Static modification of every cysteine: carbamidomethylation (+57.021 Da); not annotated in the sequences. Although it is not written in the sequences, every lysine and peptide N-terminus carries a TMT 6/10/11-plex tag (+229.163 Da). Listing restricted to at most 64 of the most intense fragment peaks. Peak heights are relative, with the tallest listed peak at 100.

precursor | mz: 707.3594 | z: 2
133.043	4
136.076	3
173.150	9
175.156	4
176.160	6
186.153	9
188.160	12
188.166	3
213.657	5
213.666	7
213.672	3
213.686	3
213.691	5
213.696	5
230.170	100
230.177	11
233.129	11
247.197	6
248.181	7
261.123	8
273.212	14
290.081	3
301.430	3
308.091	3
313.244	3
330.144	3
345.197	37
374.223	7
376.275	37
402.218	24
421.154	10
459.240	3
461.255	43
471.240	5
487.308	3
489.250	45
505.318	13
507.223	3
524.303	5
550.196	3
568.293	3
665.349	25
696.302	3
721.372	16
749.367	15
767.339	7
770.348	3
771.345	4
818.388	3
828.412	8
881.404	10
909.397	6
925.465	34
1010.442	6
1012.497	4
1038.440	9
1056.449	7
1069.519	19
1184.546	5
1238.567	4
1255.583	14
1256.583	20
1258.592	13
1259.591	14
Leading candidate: DGSPYCEK - 99%
Chemical formula: C55[13C]8H98N12[15N]2O20S | Calculated monoisotopic mass: 1412.7012 Da | Precursor mass error: +2.2 ppm | Intensity explained: 69% | Bonds covered: 7 of 7 | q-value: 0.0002 | Order taken from the database: none
Fragment assignments:
133.043	4 immonium C(cam)
136.076	3 immonium Y
173.150	9 unassigned
175.156	4 unassigned
176.160	6 unassigned
186.153	9 unassigned
188.160	12 unassigned
188.166	3 unassigned
213.657	5 unassigned
213.666	7 unassigned
213.672	3 unassigned
213.686	3 unassigned
213.691	5 unassigned
213.696	5 unassigned
230.170	100 tag ion
230.177	11 unassigned
233.129	11 internal PY-CO
247.197	6 unassigned
248.181	7 unassigned
261.123	8 internal PY
273.212	14 unassigned
290.081	3 internal CE
301.430	3 unassigned
308.091	3 unassigned
313.244	3 unassigned
330.144	3 unassigned
345.197	37 b1+
374.223	7 a2+
376.275	37 y1+
402.218	24 b2+
421.154	10 internal PYC
459.240	3 unassigned
461.255	43 a3+
471.240	5 b3-H2O+
487.308	3 y2-H2O+
489.250	45 b3+
505.318	13 y2+
507.223	3 unassigned
524.303	5 unassigned
550.196	3 internal PYCE
568.293	3 b4-H2O+
665.349	25 y3+
696.302	3 unassigned
721.372	16 a5+
749.367	15 b5+
767.339	7 unassigned
770.348	3 unassigned
771.345	4 unassigned
818.388	3 unassigned
828.412	8 y4+
881.404	10 a6+
909.397	6 b6+
925.465	34 y5+
1010.442	6 a7+
1012.497	4 y6+
1038.440	9 b7+
1056.449	7 unassigned
1069.519	19 y7+
1184.546	5 unassigned
1238.567	4 unassigned
1255.583	14 unassigned
1256.583	20 unassigned
1258.592	13 unassigned
1259.591	14 unassigned

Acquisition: The sample derives from Mus musculus. Conditions of this sample: run type: fraction series; material: hippocampus; time: 12 months of age; extract: RIPA-insoluble fraction (8 M urea, 2% SDS); tmt mix: wild type and N40K transgenic; fraction: 28. Digestion was done with trypsin. Instrument used: Q Exactive HF. Fragmentation used: HCD.